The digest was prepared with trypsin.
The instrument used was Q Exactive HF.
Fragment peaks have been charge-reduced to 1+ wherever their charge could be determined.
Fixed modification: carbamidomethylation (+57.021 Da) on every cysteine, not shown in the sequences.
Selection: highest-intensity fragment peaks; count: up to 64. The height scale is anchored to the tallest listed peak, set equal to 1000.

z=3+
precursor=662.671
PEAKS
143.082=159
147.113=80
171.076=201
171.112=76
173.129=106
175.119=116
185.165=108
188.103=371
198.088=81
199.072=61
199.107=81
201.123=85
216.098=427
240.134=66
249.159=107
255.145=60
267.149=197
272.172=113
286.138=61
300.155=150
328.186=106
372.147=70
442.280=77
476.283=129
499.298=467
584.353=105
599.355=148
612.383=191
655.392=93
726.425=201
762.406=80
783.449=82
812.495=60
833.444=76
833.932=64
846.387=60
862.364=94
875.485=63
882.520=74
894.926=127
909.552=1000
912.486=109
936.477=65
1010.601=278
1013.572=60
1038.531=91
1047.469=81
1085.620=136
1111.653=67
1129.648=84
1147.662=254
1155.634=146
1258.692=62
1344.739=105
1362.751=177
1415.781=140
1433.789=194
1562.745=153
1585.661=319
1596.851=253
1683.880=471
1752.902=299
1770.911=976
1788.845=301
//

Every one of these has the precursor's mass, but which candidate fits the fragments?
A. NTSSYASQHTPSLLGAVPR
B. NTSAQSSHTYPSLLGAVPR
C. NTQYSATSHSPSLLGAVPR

NTSSYASQHTPSLLGAVPR, labeled A.

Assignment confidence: high
Annotated peaks:
ion	m/z
y9	909.55
y17	1770.91
y16	1683.88
y5	499.30
b2	216.10
a2	188.10
y17-H2O	1752.90
y10	1010.60
y11	1147.66
y15	1596.85
y14	1433.79
y6	612.38
y13	1362.75
y14-H2O	1415.78
y1	175.12
y2	272.17
int(SL-CO)	173.13
y13-H2O	1344.74
int(SL)	201.12
y11-H2O	1129.65
b2-H2O	198.09
int(TP)	199.11
y4	442.28
int(LG)	171.11
y16-H2O^2+	833.44
y18^2+	936.48
y16-NH3^2+	833.93
y12-NH3	1258.69
int(TPS)	286.14
b2-NH3	199.07
y8	812.50
y2-NH3	255.15